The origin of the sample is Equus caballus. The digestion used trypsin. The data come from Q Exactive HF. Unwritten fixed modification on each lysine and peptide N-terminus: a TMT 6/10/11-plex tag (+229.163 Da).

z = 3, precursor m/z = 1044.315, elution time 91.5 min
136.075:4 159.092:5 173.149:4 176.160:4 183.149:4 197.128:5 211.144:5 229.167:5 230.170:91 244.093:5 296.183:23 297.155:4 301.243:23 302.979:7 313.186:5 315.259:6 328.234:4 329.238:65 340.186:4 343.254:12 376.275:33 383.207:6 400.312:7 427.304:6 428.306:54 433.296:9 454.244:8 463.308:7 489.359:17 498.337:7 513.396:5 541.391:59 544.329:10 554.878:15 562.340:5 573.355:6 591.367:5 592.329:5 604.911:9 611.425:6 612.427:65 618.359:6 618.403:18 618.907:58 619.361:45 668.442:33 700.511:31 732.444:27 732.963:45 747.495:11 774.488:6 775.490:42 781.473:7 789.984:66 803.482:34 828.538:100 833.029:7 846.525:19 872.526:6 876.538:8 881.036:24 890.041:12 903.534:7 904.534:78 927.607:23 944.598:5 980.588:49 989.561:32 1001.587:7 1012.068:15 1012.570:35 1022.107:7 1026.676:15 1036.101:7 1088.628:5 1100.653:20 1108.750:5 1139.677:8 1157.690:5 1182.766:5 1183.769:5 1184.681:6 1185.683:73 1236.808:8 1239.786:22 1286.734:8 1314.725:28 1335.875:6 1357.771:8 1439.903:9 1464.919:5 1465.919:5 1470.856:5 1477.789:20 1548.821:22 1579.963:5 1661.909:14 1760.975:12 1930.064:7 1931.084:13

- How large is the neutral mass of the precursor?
  The m/z less the proton mass (1.00728), all multiplied by 3, is 3129.923 Da.

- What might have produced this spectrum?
  IKPPTLQVENISIGGVVVPLELK
Confidence in the match: 99%

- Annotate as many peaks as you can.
  828.538 → y5
230.170 → tag ion
789.984 → b10++
618.907 → b7++
732.963 → b9++
376.275 → y1
668.442 → b8++
700.511 → b2
881.036 → b12-H2O++
927.607 → y6
1239.786 → y10
846.525 → b11++
618.403 → y3
489.359 → y2
1026.676 → y7
554.878 → b6++
343.254 → b1
890.041 → b12++
1439.903 → y12
1236.808 → b7
781.473 → b10-NH3++
498.337 → b5++
1335.875 → b8
315.259 → a1
1108.750 → b6
1465.919 → b9 13C
1183.769 → y9 13C
1182.766 → y9
313.186 → int. GGVV
1464.919 → b9
340.186 → int. PLE

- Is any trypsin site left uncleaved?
  Count: 0.